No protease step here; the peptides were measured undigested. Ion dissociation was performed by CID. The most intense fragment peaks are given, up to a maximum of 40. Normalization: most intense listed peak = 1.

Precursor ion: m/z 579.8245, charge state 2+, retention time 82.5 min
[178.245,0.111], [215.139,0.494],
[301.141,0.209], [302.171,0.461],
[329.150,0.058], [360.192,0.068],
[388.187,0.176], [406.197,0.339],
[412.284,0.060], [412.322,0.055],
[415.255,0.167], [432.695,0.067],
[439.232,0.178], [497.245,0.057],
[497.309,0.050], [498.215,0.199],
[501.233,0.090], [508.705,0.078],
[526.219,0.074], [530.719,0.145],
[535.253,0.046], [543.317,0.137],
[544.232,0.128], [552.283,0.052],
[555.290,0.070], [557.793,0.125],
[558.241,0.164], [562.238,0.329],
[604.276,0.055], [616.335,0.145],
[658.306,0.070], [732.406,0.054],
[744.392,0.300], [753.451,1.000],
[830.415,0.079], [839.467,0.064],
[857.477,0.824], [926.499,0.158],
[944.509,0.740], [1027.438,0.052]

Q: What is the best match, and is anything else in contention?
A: {"ELYPLQISPV": "99%"}

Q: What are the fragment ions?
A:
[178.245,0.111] unassigned, [215.139,0.494] y2,
[301.141,0.209] unassigned, [302.171,0.461] y3,
[329.150,0.058] unassigned, [360.192,0.068] unassigned,
[388.187,0.176] b3-18, [406.197,0.339] b3,
[412.284,0.060] unassigned, [412.322,0.055] unassigned,
[415.255,0.167] y4, [432.695,0.067] unassigned,
[439.232,0.178] unassigned, [497.245,0.057] unassigned,
[497.309,0.050] unassigned, [498.215,0.199] unassigned,
[501.233,0.090] unassigned, [508.705,0.078] unassigned,
[526.219,0.074] unassigned, [530.719,0.145] unassigned,
[535.253,0.046] unassigned, [543.317,0.137] y5,
[544.232,0.128] unassigned, [552.283,0.052] unassigned,
[555.290,0.070] unassigned, [557.793,0.125] unassigned,
[558.241,0.164] unassigned, [562.238,0.329] unassigned,
[604.276,0.055] unassigned, [616.335,0.145] b5,
[658.306,0.070] unassigned, [732.406,0.054] unassigned,
[744.392,0.300] b6, [753.451,1.000] y7,
[830.415,0.079] unassigned, [839.467,0.064] b7-18,
[857.477,0.824] b7, [926.499,0.158] b8-18,
[944.509,0.740] b8, [1027.438,0.052] unassigned

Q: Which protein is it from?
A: Interferon regulatory factor 2 (IRF2, P14316), residues 218 to 227.

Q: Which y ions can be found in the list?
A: y2, y3, y4, y5 and y7.

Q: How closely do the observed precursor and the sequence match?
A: That is an error of +1.1 ppm, since the calculated m/z is 579.8239.

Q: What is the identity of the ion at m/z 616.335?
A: Peak m/z 616.335 -> b5: the first 5 residues (ELYPL), charge 1+.